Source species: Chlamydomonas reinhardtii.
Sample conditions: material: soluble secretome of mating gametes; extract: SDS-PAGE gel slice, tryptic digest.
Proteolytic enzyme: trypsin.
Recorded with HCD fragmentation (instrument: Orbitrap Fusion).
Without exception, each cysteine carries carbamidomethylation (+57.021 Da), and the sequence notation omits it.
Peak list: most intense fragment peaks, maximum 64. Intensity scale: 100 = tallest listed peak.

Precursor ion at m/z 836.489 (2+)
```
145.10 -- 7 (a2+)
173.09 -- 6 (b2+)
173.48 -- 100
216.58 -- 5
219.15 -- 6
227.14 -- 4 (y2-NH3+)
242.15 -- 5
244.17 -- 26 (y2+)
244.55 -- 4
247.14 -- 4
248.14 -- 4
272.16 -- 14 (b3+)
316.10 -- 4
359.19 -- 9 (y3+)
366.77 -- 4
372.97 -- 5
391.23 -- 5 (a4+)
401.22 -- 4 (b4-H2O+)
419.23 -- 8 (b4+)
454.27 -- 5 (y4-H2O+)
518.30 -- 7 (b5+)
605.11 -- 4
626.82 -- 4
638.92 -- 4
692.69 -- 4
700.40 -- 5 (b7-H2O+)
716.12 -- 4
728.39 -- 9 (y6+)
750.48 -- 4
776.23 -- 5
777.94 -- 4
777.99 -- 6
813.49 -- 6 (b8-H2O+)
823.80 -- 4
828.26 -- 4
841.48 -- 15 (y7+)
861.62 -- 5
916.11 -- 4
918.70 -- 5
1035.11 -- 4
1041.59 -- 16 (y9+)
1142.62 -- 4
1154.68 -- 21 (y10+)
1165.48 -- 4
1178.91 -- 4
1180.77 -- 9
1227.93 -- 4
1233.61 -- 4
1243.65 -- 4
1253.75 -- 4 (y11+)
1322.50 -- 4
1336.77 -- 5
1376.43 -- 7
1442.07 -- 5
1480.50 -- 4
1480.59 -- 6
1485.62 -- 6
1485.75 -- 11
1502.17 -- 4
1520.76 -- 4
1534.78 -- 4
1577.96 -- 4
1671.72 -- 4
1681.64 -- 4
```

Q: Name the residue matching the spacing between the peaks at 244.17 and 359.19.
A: Observed difference: 115.02. Matching residue: aspartate (D). Residue mass: 115.03.

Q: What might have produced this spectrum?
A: TAVFVLSILQQLDPK
P(correct): 0.99